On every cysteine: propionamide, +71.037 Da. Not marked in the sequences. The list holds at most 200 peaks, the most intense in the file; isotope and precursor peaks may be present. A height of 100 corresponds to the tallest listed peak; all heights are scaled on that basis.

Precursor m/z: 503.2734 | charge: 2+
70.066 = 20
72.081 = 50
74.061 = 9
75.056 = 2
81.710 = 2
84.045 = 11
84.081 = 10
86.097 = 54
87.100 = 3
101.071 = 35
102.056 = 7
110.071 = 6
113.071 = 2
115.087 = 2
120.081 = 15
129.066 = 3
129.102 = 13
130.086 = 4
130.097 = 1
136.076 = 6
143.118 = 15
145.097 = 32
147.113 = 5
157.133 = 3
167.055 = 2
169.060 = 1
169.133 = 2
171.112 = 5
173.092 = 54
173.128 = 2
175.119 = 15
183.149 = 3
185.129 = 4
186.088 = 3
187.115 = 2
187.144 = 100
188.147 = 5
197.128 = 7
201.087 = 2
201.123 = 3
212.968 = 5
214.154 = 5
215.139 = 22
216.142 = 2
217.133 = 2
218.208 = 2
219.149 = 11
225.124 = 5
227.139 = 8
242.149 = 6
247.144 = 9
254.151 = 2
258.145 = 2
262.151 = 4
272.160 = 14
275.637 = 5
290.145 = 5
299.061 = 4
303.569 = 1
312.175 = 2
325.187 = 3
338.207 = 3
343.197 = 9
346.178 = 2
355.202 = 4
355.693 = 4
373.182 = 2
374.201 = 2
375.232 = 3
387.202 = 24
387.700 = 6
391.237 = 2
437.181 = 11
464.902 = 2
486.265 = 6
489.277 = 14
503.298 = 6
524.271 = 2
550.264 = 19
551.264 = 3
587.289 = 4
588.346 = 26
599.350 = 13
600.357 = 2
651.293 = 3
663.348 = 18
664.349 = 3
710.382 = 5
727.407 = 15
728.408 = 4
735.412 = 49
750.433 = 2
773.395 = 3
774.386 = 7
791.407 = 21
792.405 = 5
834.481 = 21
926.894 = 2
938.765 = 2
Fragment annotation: 175.119 (y1), 290.145 (y2), 437.181 (y3), 550.264 (y4), 275.637 (y4^2), 663.348 (y5), 791.407 (y6), 215.139 (b2), 343.197 (b3), 373.182 (y3-CH4SO), 486.265 (y4-CH4SO), 599.350 (y5-CH4SO), 727.407 (y6-CH4SO), 773.395 (y6-H2O), 774.386 (y6-NH3), 387.202 (y6-H2O^2), 197.128 (b2-H2O), 325.187 (b3-H2O), 74.061 (a1), 187.144 (a2), 84.045 (immonium Q-NH3), 86.097 (immonium L/I), 101.071 (immonium Q), 87.100 (immonium L/I iso1), 188.147 (a2 iso1), 216.142 (b2 iso1), 387.700 (y6-H2O^2 iso1), 551.264 (y4 iso1), 600.357 (y5-CH4SO iso1), 664.349 (y5 iso1), 728.408 (y6-CH4SO iso1), 792.405 (y6 iso1)
Candidate sequences:
1. TLQLLM[+15.9949]DR - high, 99%
Molecular formula: C42H76N12O14S
Precursor mass error: -0.2 ppm
Share of listed intensity explained: 46%
Backbone bonds with an ion: 6 of 7
Protein match: Eukaryotic translation initiation factor 3 subunit H (EIF3H, Q56JZ5)
Location: 242-249
Organism: Bos taurus
Residues the ladder does not order: T1-L2
Likely co-fragmented peptide: TAVFVNISR, 2+, precursor 503.79. Ions: 173.092 (b2), 262.151 (y2), 272.160 (b3), 375.232 (y3), 489.277 (y4), 588.346 (y5), 735.412 (y6), 834.481 (y7)

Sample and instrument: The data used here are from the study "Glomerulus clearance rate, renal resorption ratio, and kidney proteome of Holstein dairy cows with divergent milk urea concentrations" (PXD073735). The biological material was derived from Bos taurus. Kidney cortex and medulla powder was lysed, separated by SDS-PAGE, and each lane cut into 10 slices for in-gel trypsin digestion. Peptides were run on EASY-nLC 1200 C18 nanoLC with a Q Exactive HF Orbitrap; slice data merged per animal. Sample details: strain: German Holstein; material: kidney cortex and medulla; medium: total mixed ration, 15% crude protein. Proteins were digested with trypsin. The data come from Q Exactive HF.